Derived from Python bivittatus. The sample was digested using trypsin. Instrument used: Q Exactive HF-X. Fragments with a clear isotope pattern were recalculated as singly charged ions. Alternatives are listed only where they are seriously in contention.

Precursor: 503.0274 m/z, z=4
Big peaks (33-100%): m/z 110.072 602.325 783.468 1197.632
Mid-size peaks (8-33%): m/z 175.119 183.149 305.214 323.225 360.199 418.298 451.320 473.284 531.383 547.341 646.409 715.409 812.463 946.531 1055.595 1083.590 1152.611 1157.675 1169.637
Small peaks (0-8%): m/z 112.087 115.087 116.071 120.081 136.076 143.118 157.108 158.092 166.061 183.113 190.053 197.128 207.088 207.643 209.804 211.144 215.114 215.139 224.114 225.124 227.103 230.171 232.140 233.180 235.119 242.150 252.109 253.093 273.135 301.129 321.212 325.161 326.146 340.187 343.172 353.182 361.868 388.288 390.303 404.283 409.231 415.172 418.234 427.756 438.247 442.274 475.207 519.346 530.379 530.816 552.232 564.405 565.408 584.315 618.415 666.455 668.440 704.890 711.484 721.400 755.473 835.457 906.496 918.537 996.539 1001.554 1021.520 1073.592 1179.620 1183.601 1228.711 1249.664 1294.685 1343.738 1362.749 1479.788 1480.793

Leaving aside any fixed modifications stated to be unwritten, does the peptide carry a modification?
Yes. Reportable: a TMTpro tag on the N-terminus.

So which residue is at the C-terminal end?
Arginine (R)

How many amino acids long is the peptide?
Its length is 14 residues.

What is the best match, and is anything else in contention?
(+304.21)-LEVHYHNPLELQGR
Reliability: 99%

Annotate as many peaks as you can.
110.072 imm(H), 112.087 imm(R-NH3), 136.076 imm(Y), 157.108 y1-H2O+, 158.092 y1-NH3+, 175.119 y1+, 183.149 int(PL-CO), 211.144 int(PL), 215.114 y2-NH3+, 224.114 int(HN-CO), 232.140 y2+, 242.150 int(LQ), 252.109 int(HN), 273.135 int(HY-CO), 301.129 int(HY), 305.214 whole tag, 340.187 int(PLE), 343.172 y3-NH3+, 360.199 y3+, 361.868 b6+++, 390.303 a1+, 415.172 int(YHN), 418.298 b1+, 473.284 y4+, 519.346 a2+, 547.341 b2+, 552.232 int(HYHN), 584.315 y5-H2O+, 602.325 y5+, 618.415 a3+, 646.409 b3+, 715.409 y6+, 755.473 a4+, 783.468 b4+, 812.463 y7+, 918.537 a5+, 946.531 b5+, 1055.595 a6+, 1083.590 b6+, 1169.637 a7+, 1179.620 b7-H2O+, 1197.632 b7+, 1294.685 b8+

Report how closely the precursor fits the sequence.
-0.5 ppm, based on a calculated m/z of 503.0277.

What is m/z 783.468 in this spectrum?
At m/z 783.468 the ion is b4+, which denotes the first 4 residues (LEVH), charge 1+.

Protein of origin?
Dopamine beta-hydroxylase (DBH, A0A9F2R3K0), residues 310 to 323.

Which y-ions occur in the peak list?
y1, y2, y3, y4, y5, y6 and y7.